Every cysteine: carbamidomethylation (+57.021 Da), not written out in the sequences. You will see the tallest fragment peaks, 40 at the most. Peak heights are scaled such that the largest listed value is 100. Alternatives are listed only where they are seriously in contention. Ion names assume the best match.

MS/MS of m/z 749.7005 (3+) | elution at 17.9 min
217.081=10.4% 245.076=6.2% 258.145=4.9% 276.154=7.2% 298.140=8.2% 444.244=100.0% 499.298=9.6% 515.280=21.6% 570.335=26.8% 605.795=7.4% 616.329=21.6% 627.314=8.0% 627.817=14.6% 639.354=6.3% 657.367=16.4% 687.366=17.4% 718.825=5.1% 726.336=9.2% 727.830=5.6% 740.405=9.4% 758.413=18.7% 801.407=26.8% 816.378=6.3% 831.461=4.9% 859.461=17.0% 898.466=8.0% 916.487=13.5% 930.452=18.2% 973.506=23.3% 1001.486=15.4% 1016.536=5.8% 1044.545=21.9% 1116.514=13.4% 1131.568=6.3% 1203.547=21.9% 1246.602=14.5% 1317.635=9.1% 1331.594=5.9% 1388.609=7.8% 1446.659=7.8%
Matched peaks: 276.154 -> y2 +EK, 444.244 -> y4 +PA, 515.280 -> y5 +A, 258.145 -> y5²⁺, 616.329 -> y6 +T, 687.366 -> y7 +A, 801.407 -> y8 +N, 930.452 -> y9 +E, 1001.486 -> y10 +A, 1116.514 -> y11 +D, 1203.547 -> y12 +S, 1331.594 -> y14 +GA, 499.298 -> b5, 570.335 -> b6 +A, 657.367 -> b7 +S, 758.413 -> b8 +T, 859.461 -> b9 +T, 916.487 -> b10 +G, 973.506 -> b11 +G, 1044.545 -> b12 +A, 1131.568 -> b13 +S, 1246.602 -> b14 +D, 1317.635 -> b15 +A, 816.378 -> b18²⁺ +ENA, 639.354 -> b7-H2O, 740.405 -> b8-H2O, 898.466 -> b10-H2O, 831.461 -> a9, 298.140 -> int PAE
Sequence: RALSAASTTGGASDAENATAPAEK
Est. probability: 0.99
Modifications: none; Chemical formula: C90H151N29O38; Calculated monoisotopic mass: 2246.0775 Da; Precursor error: +1.0 ppm; Intensity explained: 85%; Bonds covered: 17 of 23; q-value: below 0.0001; Taxon: Sordaria macrospora; Neutral mass: 2246.080 Da; Peptide ends: one end was not made by the enzyme; Order taken from the database: R1-A5, P21-A22, E23-K24

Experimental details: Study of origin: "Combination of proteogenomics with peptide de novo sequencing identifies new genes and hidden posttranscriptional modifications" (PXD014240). The sample comes from Sordaria macrospora. The sample: strain: R19027 (wild type); genotype: wild type; genome: PRJNA391581; material: mycelium; time: 7 days; medium: BMM liquid medium; method: trypsin digestion, pH 8. Digestion protease: trypsin.